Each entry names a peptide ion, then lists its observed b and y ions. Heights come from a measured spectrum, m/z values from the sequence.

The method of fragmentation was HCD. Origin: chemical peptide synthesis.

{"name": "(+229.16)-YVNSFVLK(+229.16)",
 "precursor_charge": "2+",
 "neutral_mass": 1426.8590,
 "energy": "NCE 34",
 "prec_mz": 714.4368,
 "msms": [[376.276, 879, "y1"], [393.234, 999, "b1"], [489.360, 649, "y2"], [492.302, 450, "b2"], [588.428, 360, "y3"], [606.345, 330, "b3"], [693.377, 320, "b4"], [735.497, 300, "y4"], [822.529, 380, "y5"], [840.445, 420, "b5"], [936.572, 689, "y6"], [939.514, 639, "b6"], [1035.640, 669, "y7"], [1052.598, 490, "b7"]]}

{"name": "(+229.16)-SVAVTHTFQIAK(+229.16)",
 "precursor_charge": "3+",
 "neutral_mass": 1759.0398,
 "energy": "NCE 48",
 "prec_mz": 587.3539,
 "msms": [[317.202, 300, "b1"], [376.276, 360, "y1"], [412.745, 80, "b6++"], [416.271, 470, "b2"], [447.313, 519, "y2"], [463.269, 60, "b7++"], [487.308, 999, "b3"], [536.803, 10, "b8++"], [560.397, 170, "y3"], [586.376, 569, "b4"], [687.424, 380, "b5"], [835.524, 40, "y5"], [936.572, 10, "y6"]]}

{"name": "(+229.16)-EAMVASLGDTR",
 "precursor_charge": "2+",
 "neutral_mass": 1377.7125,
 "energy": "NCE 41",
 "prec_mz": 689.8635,
 "msms": [[175.119, 210, "y1"], [276.167, 999, "y2"], [359.213, 220, "b1"], [430.250, 260, "b2"], [448.215, 20, "y4"], [561.299, 370, "y5"], [648.331, 20, "y6"], [660.359, 220, "b4"], [719.368, 50, "y7"], [731.396, 150, "b5"], [818.437, 140, "y8"], [931.512, 10, "b7"], [949.477, 30, "y9"], [988.534, 10, "b8"], [1020.514, 70, "y10"], [1103.560, 50, "b9"], [1204.608, 20, "b10"]]}

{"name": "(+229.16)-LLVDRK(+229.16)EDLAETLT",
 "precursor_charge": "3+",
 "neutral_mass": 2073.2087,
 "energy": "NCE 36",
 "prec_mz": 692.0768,
 "msms": [[120.066, 316, "y1"], [233.150, 316, "y2"], [343.254, 210, "b1"], [413.771, 79, "b5++"], [456.338, 158, "b2"], [555.407, 105, "b3"], [656.921, 105, "b7++"], [670.434, 500, "b4"], [702.898, 237, "y10++"], [714.435, 868, "b8++"], [770.977, 184, "b9++"], [806.495, 316, "b10++"], [866.488, 105, "y13++"], [871.017, 999, "b11++"], [921.540, 447, "b12++"], [978.083, 53, "b13++"]]}

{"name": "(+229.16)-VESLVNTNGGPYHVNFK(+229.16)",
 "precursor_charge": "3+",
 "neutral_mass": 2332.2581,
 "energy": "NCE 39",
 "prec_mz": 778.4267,
 "msms": [[329.239, 160, "b1"], [376.276, 509, "y1"], [437.261, 220, "y5++"], [458.281, 190, "b2"], [523.344, 340, "y2"], [545.313, 310, "b3"], [567.319, 80, "y7++"], [595.830, 50, "y8++"], [637.387, 999, "y3"], [658.397, 569, "b4"], [736.456, 729, "y4"], [757.466, 519, "b5"], [799.412, 110, "b13++"], [871.509, 280, "b6"], [873.514, 320, "y5"], [972.556, 90, "b7"], [1036.578, 120, "y6"], [1086.599, 80, "b8"], [1143.621, 120, "b9"], [1200.642, 230, "b10"], [1460.758, 100, "b12"]]}

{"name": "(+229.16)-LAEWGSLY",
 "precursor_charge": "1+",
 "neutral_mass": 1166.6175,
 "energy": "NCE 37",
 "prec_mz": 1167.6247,
 "msms": [[295.165, 10, "y2"], [343.254, 579, "b1"], [414.291, 569, "b2"], [543.334, 999, "b3"], [729.413, 180, "b4"], [786.435, 280, "b5"], [873.467, 210, "b6"], [986.551, 30, "b7"]]}

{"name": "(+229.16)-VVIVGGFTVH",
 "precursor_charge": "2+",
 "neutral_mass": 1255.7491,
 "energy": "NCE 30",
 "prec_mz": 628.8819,
 "msms": [[156.077, 999, "y1"], [255.145, 190, "y2"], [329.239, 150, "b1"], [356.193, 70, "y3"], [428.307, 90, "b2"], [541.391, 150, "b3"], [640.460, 230, "b4"], [697.481, 80, "b5"], [754.502, 180, "b6"], [901.571, 110, "b7"], [1002.619, 310, "b8"], [1101.687, 160, "b9"]]}

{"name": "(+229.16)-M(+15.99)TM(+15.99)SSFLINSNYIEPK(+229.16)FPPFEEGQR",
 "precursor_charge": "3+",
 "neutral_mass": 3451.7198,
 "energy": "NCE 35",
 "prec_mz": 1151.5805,
 "msms": [[175.119, 150, "y1"], [303.178, 20, "y2"], [360.199, 220, "y3"], [377.206, 60, "b1"], [478.253, 30, "b2"], [489.242, 180, "y4"], [618.284, 50, "y5"], [625.289, 20, "b3"], [712.321, 20, "b4"], [732.396, 30, "y10++"], [765.353, 20, "y6"], [780.922, 999, "y11++"], [799.353, 40, "b5"], [845.444, 190, "y12++"], [862.405, 130, "y7"], [901.986, 100, "y13++"], [946.421, 100, "b6"], [959.458, 939, "y8"], [983.517, 80, "y14++"], [1040.539, 50, "y15++"], [1059.505, 140, "b7"], [1084.055, 60, "y16++"], [1106.526, 230, "y9"], [1141.076, 70, "y17++"], [1172.589, 90, "b8"], [1174.108, 20, "b16++"], [1197.618, 40, "y18++"], [1247.642, 30, "b17++"], [1254.160, 30, "y19++"], [1327.694, 40, "y20++"], [1371.210, 30, "y21++"], [1414.726, 30, "y22++"], [1463.784, 30, "y10"], [1560.837, 400, "y11"], [1575.782, 40, "b23++"], [1689.880, 100, "y12"], [1802.964, 30, "y13"]]}

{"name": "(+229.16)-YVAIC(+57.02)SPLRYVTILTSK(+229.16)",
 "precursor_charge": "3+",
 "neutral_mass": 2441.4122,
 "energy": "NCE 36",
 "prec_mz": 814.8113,
 "msms": [[376.276, 869, "y1"], [393.234, 799, "b1"], [463.308, 380, "y2"], [492.302, 549, "b2"], [563.339, 549, "b3"], [564.355, 779, "y3"], [645.366, 360, "b9++"], [676.423, 430, "b4"], [677.440, 719, "y4"], [726.897, 80, "b10++"], [760.474, 130, "y11++"], [776.431, 220, "b11++"], [790.524, 270, "y5"], [803.990, 160, "y12++"], [826.955, 370, "b12++"], [836.454, 260, "b5"], [883.497, 320, "b13++"], [884.005, 539, "y13++"], [891.571, 460, "y6"], [923.486, 559, "b6"], [940.039, 360, "b14++"], [940.547, 539, "y14++"], [976.066, 789, "y15++"], [1025.600, 999, "y16++"], [1034.079, 80, "b16++"], [1133.623, 130, "b8"], [1153.703, 250, "y8"]]}

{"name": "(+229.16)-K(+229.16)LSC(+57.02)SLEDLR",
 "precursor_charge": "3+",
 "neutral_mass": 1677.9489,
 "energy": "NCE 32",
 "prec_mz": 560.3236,
 "msms": [[175.119, 50, "y1"], [288.203, 609, "y2"], [294.218, 20, "b1++"], [350.760, 20, "b2++"], [394.276, 20, "b3++"], [403.230, 10, "y3"], [474.291, 20, "b4++"], [517.807, 40, "b5++"], [574.349, 50, "b6++"], [638.870, 70, "b7++"], [696.384, 999, "b8++"], [752.926, 20, "b9++"], [979.451, 10, "y8"]]}

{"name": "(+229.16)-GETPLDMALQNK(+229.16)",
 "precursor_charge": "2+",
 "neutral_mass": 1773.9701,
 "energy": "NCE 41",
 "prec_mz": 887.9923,
 "msms": [[287.192, 290, "b1"], [376.276, 619, "y1"], [416.234, 909, "b2"], [490.319, 350, "y2"], [517.282, 599, "b3"], [614.335, 50, "b4"], [618.377, 260, "y3"], [727.419, 110, "b5"], [731.461, 200, "y4"], [802.498, 130, "y5"], [842.446, 999, "b6"], [933.539, 180, "y6"], [973.486, 240, "b7"], [1044.523, 230, "b8"], [1048.566, 50, "y7"], [1157.607, 60, "b9"], [1258.703, 60, "y9"], [1285.666, 30, "b10"]]}

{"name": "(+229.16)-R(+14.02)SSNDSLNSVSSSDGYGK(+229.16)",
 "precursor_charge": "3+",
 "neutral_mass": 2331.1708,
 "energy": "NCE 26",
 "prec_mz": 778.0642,
 "msms": [[376.276, 80, "y1"], [402.214, 849, "b5++"], [433.297, 729, "y2"], [502.272, 130, "b7++"], [515.256, 150, "y8++"], [559.294, 390, "b8++"], [564.790, 70, "y9++"], [596.361, 280, "y3"], [602.810, 659, "b9++"], [652.344, 999, "b10++"], [653.382, 669, "y4"], [695.860, 599, "b11++"], [739.376, 400, "b12++"], [768.409, 500, "y5"], [782.892, 350, "b13++"], [840.405, 869, "b14++"], [855.441, 320, "y6"], [868.916, 310, "b15++"], [942.473, 330, "y7"], [950.448, 370, "b16++"], [978.958, 70, "b17++"], [1003.537, 70, "b7"], [1029.505, 749, "y8"], [1117.580, 80, "b8"], [1529.765, 120, "y13"]]}

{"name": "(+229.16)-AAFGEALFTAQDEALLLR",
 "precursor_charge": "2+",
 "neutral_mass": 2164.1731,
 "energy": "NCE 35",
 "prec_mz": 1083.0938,
 "msms": [[175.119, 440, "y1"], [288.203, 90, "y2"], [301.207, 689, "b1"], [372.244, 779, "b2"], [401.287, 100, "y3"], [514.371, 80, "y4"], [519.313, 460, "b3"], [576.334, 250, "b4"], [585.408, 390, "y5"], [705.377, 739, "b5"], [714.451, 999, "y6"], [776.414, 769, "b6"], [829.478, 130, "y7"], [889.498, 739, "b7"], [957.536, 120, "y8"], [1028.573, 260, "y9"], [1036.567, 490, "b8"], [1129.621, 390, "y10"], [1137.614, 270, "b9"], [1208.651, 150, "b10"], [1276.690, 579, "y11"], [1336.710, 80, "b11"], [1389.774, 330, "y12"], [1451.737, 260, "b12"], [1460.811, 470, "y13"], [1580.779, 100, "b13"], [1589.853, 120, "y14"], [1646.875, 440, "y15"], [1651.817, 90, "b14"], [1764.901, 70, "b15"], [1793.943, 290, "y16"], [1864.980, 260, "y17"], [1991.069, 70, "b17"]]}

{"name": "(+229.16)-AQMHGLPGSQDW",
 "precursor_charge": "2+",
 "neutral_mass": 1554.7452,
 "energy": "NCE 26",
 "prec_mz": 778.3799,
 "msms": [[205.097, 30, "y1"], [320.124, 20, "y2"], [429.266, 40, "b2"], [434.239, 60, "b6++"], [448.183, 20, "y3"], [511.276, 50, "b8++"], [554.792, 40, "b9++"], [560.306, 70, "b3"], [618.821, 90, "b10++"], [676.335, 270, "b11++"], [689.289, 829, "y6"], [697.365, 200, "b4"], [754.387, 260, "b5"], [802.373, 40, "y7"], [867.471, 999, "b6"], [1021.545, 40, "b8"], [1108.577, 40, "b9"]]}